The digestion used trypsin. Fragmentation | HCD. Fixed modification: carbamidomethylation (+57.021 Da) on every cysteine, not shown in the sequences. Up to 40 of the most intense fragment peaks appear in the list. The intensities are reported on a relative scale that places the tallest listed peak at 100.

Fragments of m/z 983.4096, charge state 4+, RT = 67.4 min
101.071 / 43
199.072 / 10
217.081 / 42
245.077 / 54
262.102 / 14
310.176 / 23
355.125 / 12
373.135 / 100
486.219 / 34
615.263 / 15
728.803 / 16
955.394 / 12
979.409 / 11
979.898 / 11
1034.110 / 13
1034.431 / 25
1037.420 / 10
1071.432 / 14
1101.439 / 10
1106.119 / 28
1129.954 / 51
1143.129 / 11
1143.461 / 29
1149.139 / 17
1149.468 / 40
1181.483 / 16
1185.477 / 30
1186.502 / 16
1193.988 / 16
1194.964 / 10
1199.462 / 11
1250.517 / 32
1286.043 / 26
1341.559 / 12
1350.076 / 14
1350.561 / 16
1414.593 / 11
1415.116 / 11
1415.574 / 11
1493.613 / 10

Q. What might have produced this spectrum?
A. DEQLESENGTEQALQGEDEKEDEKEDEEEEEYK - almost certain

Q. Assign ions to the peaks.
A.
- 101.071: imm Q
- 217.081: a2
- 245.077: b2
- 310.176: y2
- 355.125: b3-H2O
- 373.135: b3
- 486.219: b4
- 615.263: b5
- 728.803: y11^2+
- 955.394: y7
- 979.409: y15^2+
- 1034.110: y26^3+
- 1101.439: y17^2+
- 1106.119: y28^3+
- 1129.954: y18^2+
- 1149.139: y29^3+
- 1149.468: y29^3+ isotope
- 1185.477: y19-NH3^2+
- 1193.988: y19^2+
- 1199.462: y9
- 1250.517: y20^2+
- 1286.043: y21^2+
- 1341.559: y22-NH3^2+
- 1350.076: y22^2+
- 1414.593: y23^2+
- 1493.613: y25^2+